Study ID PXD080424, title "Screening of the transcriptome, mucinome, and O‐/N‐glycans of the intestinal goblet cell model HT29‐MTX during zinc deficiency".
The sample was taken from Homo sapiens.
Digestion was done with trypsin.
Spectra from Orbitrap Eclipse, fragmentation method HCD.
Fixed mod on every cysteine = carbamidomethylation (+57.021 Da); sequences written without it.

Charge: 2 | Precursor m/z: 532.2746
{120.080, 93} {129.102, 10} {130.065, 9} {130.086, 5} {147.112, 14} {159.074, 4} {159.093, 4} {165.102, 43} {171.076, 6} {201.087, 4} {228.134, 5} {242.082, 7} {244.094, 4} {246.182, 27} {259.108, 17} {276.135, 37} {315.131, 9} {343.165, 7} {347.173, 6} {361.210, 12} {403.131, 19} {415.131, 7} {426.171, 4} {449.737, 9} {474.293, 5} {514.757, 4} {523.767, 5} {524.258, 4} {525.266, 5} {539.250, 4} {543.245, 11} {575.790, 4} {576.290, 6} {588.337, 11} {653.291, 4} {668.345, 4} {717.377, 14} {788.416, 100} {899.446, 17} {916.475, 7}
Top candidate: FQAENLDVK
Estimated probability: 99%
Elemental formula: C47H74N12O16
Calculated mass: 1062.5346 Da
Explained intensity: 73%
Bond coverage: 8 of 8
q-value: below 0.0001
From protein: Protocadherin gamma-A10 (PCDHGA10, Q9Y5H3)
Protein positions: 137-145
Organism: Homo sapiens
Precursor neutral mass: 1062.535 Da
Order taken from the database: none
Fragment annotation: 120.080 = immonium F, 129.102 = y1-H2O, 130.086 = y1-NH3, 147.112 = y1, 201.087 = int(AE), 228.134 = int(NL), 244.094 = int(EN), 246.182 = y2, 259.108 = b2-NH3, 276.135 = b2, 315.131 = int(AEN), 343.165 = int(NLD), 347.173 = b3, 361.210 = y3, 449.737 = y8-H2O++, 474.293 = y4, 523.767 = parent-NH3++, 588.337 = y5, 717.377 = y6, 788.416 = y7, 899.446 = y8-NH3, 916.475 = y8